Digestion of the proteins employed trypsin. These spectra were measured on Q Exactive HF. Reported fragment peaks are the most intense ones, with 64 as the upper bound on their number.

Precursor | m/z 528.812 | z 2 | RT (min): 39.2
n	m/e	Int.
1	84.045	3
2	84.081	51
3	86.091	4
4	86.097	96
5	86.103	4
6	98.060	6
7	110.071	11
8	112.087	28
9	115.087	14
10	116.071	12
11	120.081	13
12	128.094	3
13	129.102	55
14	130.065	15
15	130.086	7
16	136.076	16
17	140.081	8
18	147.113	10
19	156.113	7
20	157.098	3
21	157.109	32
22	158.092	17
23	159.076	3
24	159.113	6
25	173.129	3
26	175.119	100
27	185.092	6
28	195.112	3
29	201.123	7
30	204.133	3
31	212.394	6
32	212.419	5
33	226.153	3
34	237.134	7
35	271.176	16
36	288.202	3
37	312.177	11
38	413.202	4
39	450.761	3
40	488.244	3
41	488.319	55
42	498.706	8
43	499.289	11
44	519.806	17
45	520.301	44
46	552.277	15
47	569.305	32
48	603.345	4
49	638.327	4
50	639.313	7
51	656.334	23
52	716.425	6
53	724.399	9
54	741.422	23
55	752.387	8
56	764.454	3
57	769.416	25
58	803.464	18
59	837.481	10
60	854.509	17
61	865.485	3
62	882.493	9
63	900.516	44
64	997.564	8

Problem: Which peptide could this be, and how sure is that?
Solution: RPSLDSIIR
Probability: 99%
Alternatives: none close

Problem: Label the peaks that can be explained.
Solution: 86.097 is immonium L/I, 112.087 is immonium R-NH3, 157.098 is internal PS-CO, 157.109 is y1-H2O, 158.092 is y1-NH3, 173.129 is internal SL-CO, 175.119 is y1, 185.092 is internal PS, 201.123 is internal SL, 237.134 is b2-NH3, 271.176 is y2-NH3, 288.202 is y2, 413.202 is internal PSLD, 450.761 is y8^2+, 488.319 is y4, 519.806 is parent-H2O^2+, 520.301 is parent-NH3^2+, 552.277 is b5-NH3, 569.305 is b5, 603.345 is y5, 638.327 is b6-H2O, 639.313 is b6-NH3, 656.334 is b6, 716.425 is y6, 741.422 is a7, 752.387 is b7-NH3, 769.416 is b7, 803.464 is y7, 854.509 is a8, 865.485 is b8-NH3, 882.493 is b8, 900.516 is y8

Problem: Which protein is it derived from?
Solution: Cyclopropane-fatty-acyl-phospholipid synthase (SAMN04488557_4119, A0A1I7NWW7, Hyphomicrobium facile), residues 63 to 71.

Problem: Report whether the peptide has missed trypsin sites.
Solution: Missed cleavages: none.

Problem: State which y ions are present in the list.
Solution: y1, y2, y4, y5, y6, y7 and y8.